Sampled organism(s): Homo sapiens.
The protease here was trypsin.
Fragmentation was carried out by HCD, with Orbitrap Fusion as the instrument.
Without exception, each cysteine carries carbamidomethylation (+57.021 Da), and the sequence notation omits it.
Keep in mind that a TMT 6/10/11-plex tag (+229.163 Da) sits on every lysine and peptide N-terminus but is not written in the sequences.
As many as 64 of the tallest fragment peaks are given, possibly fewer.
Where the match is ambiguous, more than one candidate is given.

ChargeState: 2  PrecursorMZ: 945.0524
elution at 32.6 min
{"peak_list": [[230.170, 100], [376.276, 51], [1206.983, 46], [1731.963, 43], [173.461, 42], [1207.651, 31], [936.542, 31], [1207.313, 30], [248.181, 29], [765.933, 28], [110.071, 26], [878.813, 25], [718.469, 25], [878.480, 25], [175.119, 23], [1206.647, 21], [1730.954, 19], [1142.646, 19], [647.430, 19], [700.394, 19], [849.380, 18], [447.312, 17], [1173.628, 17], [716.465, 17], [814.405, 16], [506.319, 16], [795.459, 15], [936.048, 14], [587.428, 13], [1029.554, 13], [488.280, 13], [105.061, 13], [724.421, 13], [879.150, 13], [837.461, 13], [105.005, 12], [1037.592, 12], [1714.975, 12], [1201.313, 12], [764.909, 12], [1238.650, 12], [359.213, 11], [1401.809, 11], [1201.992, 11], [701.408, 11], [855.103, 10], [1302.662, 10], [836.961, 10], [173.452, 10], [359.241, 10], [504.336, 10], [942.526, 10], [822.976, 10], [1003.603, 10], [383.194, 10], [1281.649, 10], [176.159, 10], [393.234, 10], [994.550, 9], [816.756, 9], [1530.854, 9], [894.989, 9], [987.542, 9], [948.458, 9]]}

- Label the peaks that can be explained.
  230.170 → tag ion
936.542 → parent-NH3^2+
765.933 → b9^2+
175.119 → y1
1142.646 → b6-NH3
1173.628 → y10
716.465 → b2
936.048 → parent-H2O^2+
587.428 → b1
488.280 → y4
1714.975 → b11
1401.809 → b8
701.408 → b8^2+
1302.662 → y11
359.241 → y3
1530.854 → b9
987.542 → y9

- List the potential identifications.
  KEWSGLLEELAR
Probability: 99%

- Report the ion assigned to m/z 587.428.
  The signal at m/z 587.428 corresponds to b1, namely the first residue (K), charge 1+.

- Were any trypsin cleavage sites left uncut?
  It contains 1, located after K1.

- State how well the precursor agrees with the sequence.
  The expected m/z is 945.0485, making the error +4.2 ppm.